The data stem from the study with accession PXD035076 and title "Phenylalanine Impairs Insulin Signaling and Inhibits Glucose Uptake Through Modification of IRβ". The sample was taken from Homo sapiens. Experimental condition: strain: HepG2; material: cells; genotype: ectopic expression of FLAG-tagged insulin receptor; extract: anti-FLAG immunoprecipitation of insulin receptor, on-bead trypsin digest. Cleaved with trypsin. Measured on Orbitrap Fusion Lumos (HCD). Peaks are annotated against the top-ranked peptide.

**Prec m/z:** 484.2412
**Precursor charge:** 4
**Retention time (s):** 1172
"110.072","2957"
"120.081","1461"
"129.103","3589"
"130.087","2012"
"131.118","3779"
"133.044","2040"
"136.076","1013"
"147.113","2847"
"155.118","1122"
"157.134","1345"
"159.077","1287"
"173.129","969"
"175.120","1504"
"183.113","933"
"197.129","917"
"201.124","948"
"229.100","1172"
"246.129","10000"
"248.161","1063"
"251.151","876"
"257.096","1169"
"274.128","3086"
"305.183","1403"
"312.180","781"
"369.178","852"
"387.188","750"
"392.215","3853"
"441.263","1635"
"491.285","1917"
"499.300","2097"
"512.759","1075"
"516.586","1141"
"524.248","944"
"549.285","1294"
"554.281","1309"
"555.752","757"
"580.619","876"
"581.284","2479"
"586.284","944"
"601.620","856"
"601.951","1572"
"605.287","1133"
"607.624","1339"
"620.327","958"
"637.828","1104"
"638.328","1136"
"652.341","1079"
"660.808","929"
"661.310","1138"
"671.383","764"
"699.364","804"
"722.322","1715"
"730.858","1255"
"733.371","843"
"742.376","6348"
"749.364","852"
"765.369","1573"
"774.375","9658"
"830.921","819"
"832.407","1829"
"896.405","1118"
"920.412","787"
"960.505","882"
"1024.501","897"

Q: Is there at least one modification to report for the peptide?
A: Yes, as follows: carbamidomethylation on C2, carbamidomethylation on E5 and oxidation on M9.

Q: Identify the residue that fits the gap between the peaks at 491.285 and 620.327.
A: The residue mass of glutamate (E) is 129.043, which matches the gap of 129.042.

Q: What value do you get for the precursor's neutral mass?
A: The calculation (m/z − 1.00728) × 4 returns 1932.936 Da.

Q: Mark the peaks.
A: 147.113 = y1 | 248.161 = y2 | 305.183 = y3 | 392.215 = y4 | 491.285 = y5 | 620.327 = y6 | 749.364 = y7 | 896.405 = y8 | 1024.501 = y9 | 512.759 = y9^2+ | 581.284 = y10^2+ | 637.828 = y11^2+ | 730.858 = y12^2+ | 774.375 = y13^2+ | 516.586 = y13^3+ | 830.921 = y14^2+ | 554.281 = y14^3+ | 607.624 = y15^3+ | 129.103 = y1-H2O | 130.087 = y1-NH3 | 832.407 = y8-CH4SO | 960.505 = y9-CH4SO | 549.285 = y10-CH4SO^2+ | 742.376 = y13-CH4SO^2+ | 765.369 = y13-H2O^2+ | 246.129 = a2 | 159.077 = int GT | 173.129 = int LS-CO | 183.113 = int LS-H2O | 201.124 = int LS | 251.151 = int IH | 369.178 = int LSE[+57.0215]-H2O | 387.188 = int LSE[+57.0215] | 524.248 = int SE[+57.0215]IH | 110.072 = immonium H | 133.044 = immonium C(cam) | 638.328 = y11^2+ 13C

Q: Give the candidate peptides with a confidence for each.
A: LC[+57.0215]LSE[+57.0215]IHKM[+15.9949]EEVSGTK
Assignment confidence: 85%

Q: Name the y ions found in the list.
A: y1, y2, y3, y4, y5, y6, y7, y8, y9, y10, y11, y12, y13, y14 and y15.

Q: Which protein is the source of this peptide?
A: Insulin receptor (INSR, P06213), residues 461 to 476.

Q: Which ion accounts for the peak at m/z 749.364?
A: The ion y7 gives the peak at m/z 749.364; it corresponds to the last 7 residues (EEVSGTK), charge 1+.

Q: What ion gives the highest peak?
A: What appears at m/z 246.129 is a2, namely the first 2 residues (LC), charge 1+, minus CO.